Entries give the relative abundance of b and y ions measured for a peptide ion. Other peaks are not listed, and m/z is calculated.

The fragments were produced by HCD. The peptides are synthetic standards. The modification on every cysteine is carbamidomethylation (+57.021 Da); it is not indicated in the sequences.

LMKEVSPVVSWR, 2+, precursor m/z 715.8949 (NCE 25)
175.12	7	y(1)
245.13	8	b(2)
361.20	3	y(2)
373.23	10	b(3)
448.23	10	y(3)
502.27	37	b(4)
547.30	5	y(4)
593.83	100	y(10)^2
601.34	33	b(5)
659.35	17	y(11)^2
688.37	19	b(6)
743.42	46	y(6)
830.45	80	y(7)
884.49	3	b(8)
929.52	60	y(8)
983.56	7	b(9)
1058.56	60	y(9)
1186.66	29	y(10)

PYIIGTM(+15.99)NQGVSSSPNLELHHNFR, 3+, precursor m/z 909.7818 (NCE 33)
175.12	11	y(1)
261.12	100	b(2)
322.19	6	y(2)
355.68	7	y(5)^2
374.21	54	b(3)
412.22	3	y(6)^2
436.23	15	y(3)
476.74	2	y(7)^2
487.29	7	b(4)
533.28	2	y(8)^2
544.31	2	b(5)
573.29	36	y(4)
590.30	2	y(9)^2
638.83	17	y(10)^2
645.36	3	b(6)
682.35	5	y(11)^2
710.35	28	y(5)
725.86	3	y(12)^2
769.38	9	y(13)^2
792.40	2	b(7)
818.91	3	y(14)^2
823.43	18	y(6)
847.42	10	y(15)^2
911.45	2	y(16)^2
952.47	15	y(7)
968.47	8	y(17)^2
1034.50	3	b(9)
1041.99	2	y(18)^2
1065.56	7	y(8)
1091.52	2	b(10)
1092.52	3	y(19)^2
1121.03	11	y(20)^2
1146.56	7	b(21)^2
1177.57	5	y(21)^2
1179.60	3	y(9)
1190.59	3	b(11)
1234.11	2	y(22)^2
1276.65	27	y(10)
1363.69	9	y(11)
1450.72	8	y(12)
1451.68	6	b(14)
1537.75	15	y(13)
1636.82	2	y(14)
1693.84	5	y(15)

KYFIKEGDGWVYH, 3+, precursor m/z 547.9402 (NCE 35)
156.08	100	y(1)
292.17	5	b(2)
302.65	1	y(4)^2
319.14	46	y(2)
418.21	14	y(3)
433.74	1	b(7)^2
439.23	4	b(3)
491.26	1	b(8)^2
545.75	14	y(9)^2
552.32	7	b(4)
602.29	5	y(10)^2
604.29	4	y(4)
612.81	2	b(10)^2
661.31	9	y(5)
675.83	6	y(11)^2
680.41	2	b(5)
757.36	6	y(12)^2
776.34	2	y(6)
833.36	11	y(7)
866.48	1	b(7)
962.40	9	y(8)
1038.53	1	b(9)
1090.50	8	y(9)
1203.58	2	y(10)
1224.60	1	b(10)

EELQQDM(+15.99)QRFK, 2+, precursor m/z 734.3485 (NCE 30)
147.11	16	y(1)
259.09	85	b(2)
294.18	19	y(2)
372.18	18	b(3)
450.28	16	y(3)
484.73	6	y(7)^2
500.24	13	b(4)
548.76	28	y(8)^2
578.34	18	y(4)
605.31	100	y(9)^2
628.29	7	b(5)
669.83	22	y(10)^2
743.32	9	b(6)
840.40	45	y(6)
968.46	71	y(7)
1096.52	36	y(8)
1174.52	7	b(9)
1209.60	15	y(9)
1321.58	3	b(10)

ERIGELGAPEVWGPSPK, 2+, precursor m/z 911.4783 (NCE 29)
147.11	11	y(1)
244.17	100	y(2)
428.25	27	y(4)
485.27	63	y(5)
585.30	23	b(5)
671.35	48	y(6)
697.86	15	b(13)^2
770.42	18	y(7)
826.44	32	b(8)
846.96	45	y(16)^2
996.51	42	y(9)
1052.54	37	b(10)
1067.55	8	y(10)
1124.57	26	y(11)
1151.61	50	b(11)
1237.66	10	y(12)
1337.68	45	b(12)
1366.70	11	y(13)
1394.71	51	b(13)
1578.79	41	b(15)

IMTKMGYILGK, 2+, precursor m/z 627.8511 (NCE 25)
147.11	84	y(1)
204.13	34	y(2)
245.13	44	b(2)
317.22	19	y(3)
346.18	25	b(3)
505.79	77	y(9)^2
571.31	61	y(10)^2
650.39	39	y(6)
781.43	73	y(7)
909.52	29	y(8)
938.48	18	b(8)
1010.57	100	y(9)
1051.57	27	b(9)

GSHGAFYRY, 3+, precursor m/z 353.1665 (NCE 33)
182.08	3	y(1)
205.59	1	b(5)^2
251.13	1	y(3)^2
282.12	14	b(3)
324.66	1	y(4)^2
338.18	100	y(2)
339.14	26	b(4)
410.18	19	b(5)
457.22	2	y(7)^2
500.74	1	y(8)^2
501.25	92	y(3)
557.25	3	b(6)
648.31	11	y(4)
719.35	2	y(5)
776.37	11	y(6)